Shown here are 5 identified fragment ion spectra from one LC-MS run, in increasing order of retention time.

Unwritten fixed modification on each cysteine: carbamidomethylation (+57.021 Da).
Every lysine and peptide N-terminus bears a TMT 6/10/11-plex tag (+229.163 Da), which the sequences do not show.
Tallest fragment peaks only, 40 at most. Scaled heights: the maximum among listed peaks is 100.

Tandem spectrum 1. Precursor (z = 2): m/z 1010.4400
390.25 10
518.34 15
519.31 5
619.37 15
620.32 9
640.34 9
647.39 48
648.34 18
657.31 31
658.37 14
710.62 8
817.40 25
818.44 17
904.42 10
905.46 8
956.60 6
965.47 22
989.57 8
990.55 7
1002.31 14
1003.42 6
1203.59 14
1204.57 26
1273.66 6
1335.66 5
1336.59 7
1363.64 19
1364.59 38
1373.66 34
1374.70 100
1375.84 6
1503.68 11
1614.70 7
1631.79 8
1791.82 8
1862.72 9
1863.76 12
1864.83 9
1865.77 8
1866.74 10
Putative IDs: {"CQEPCIGECPPCQR": "99%"}
Labelled peaks: 390.25: b1 | 518.34: b2 | 519.31: b2 isotope | 619.37: a3 | 640.34: y5-NH3 | 647.39: b3 | 648.34: b3 isotope | 657.31: y5 | 658.37: y5 isotope | 817.40: y6 | 818.44: y6 isotope | 904.42: b5 | 989.57: a6 | 1002.31: prec-NH3++ | 1203.59: b8 | 1335.66: a9 | 1363.64: b9 | 1373.66: y11

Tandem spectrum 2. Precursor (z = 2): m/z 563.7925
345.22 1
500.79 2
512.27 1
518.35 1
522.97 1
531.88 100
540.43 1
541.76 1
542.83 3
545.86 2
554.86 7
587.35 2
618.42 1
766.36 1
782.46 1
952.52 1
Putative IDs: {"DLEM(ox)FAR": "90%"}
Labelled peaks: 345.22: b1 | 554.86: prec-H2O++ | 587.35: b3 | 952.52: b6

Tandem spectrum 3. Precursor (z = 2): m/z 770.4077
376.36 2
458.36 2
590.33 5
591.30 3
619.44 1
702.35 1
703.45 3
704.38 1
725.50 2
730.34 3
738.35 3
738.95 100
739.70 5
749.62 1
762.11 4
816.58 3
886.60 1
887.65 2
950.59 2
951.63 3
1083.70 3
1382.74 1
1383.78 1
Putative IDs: {"NMDIAM(ox)GWK": "90%"}
Labelled peaks: 376.36: y1 | 458.36: b2-NH3 | 590.33: b3 | 619.44: y3 | 703.45: b4 | 704.38: b4 isotope

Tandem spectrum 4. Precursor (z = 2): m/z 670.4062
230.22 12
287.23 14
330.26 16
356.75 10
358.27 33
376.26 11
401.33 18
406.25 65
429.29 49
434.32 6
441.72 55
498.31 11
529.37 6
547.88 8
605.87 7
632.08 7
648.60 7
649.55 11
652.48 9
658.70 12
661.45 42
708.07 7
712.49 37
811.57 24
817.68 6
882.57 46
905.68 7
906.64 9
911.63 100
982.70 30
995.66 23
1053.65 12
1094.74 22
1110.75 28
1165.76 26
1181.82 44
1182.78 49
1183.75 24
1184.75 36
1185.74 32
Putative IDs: {"GAAPWVALVAR": "99%"}
Labelled peaks: 287.23: b1 | 330.26: a2 | 358.27: b2 | 401.33: a3 | 429.29: b3 | 498.31: a4 | 529.37: y5 | 661.45: prec-H2O++ | 712.49: b5 | 811.57: b6 | 882.57: b7 | 911.63: y8 | 982.70: y9 | 995.66: b8 | 1053.65: y10 | 1094.74: b9 | 1165.76: b10

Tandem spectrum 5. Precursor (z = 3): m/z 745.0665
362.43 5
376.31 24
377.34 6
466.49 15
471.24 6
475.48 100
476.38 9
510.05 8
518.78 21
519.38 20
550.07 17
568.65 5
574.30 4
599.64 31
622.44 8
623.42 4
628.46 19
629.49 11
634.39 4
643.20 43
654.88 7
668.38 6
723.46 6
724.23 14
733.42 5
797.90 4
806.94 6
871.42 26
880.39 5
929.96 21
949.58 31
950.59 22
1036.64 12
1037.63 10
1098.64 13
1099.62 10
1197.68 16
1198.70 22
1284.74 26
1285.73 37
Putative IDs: {"LWVPDEEVSPETM(ox)VK": "99%"}
Labelled peaks: 362.43: y4++ | 376.31: y1 | 377.34: y1 isotope | 475.48: y2 | 476.38: y2 isotope | 510.05: y7-H2O++ | 518.78: y7++ | 550.07: b7++ | 568.65: y8++ | 599.64: b8++ | 622.44: y3 | 623.42: y3 isotope | 628.46: b3 | 643.20: b9++ | 723.46: y4 | 929.96: b14++ | 949.58: y6 | 950.59: y6 isotope | 1036.64: y7 | 1098.64: b7 | 1099.62: b7 isotope | 1197.68: b8 | 1284.74: b9

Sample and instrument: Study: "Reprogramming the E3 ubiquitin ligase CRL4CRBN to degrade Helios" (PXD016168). This sample is of Homo sapiens origin. Conditions of this sample: run type: fraction series; strain: Jurkat; material: cells; health: T-cell acute lymphoblastic leukemia cell line; time: 4 hours; tmt channels: vehicle (DMSO) x3, ALV1 1 µM, ALV2 1 µM; fraction: 16. Peptides were generated by digestion with trypsin. The peptide ions were fragmented by CID; the mass spectrometer was Orbitrap Fusion Lumos. Fragment m/z values are accurate only to about 0.5.